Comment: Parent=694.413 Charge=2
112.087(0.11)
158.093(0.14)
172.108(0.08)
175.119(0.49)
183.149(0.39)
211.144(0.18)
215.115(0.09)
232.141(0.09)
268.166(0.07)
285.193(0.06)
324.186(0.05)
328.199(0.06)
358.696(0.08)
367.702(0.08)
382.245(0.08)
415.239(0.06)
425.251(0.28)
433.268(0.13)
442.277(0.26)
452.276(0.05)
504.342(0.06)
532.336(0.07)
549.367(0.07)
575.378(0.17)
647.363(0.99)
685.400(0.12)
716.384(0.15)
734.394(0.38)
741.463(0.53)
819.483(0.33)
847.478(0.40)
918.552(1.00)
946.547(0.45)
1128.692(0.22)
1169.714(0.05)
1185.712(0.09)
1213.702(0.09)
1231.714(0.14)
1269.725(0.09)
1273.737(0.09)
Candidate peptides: none found
Neutral mass: 1386.811 Da

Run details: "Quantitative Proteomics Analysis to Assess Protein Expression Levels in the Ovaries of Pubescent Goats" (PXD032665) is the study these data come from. The sample analysed here came from Capra hircus. Experimental condition: strain: Anhui white goat; material: ovary; itraq mix: prepubertal and pubertal ovaries. Protein cleavage by trypsin. Instrument = Q Exactive HF.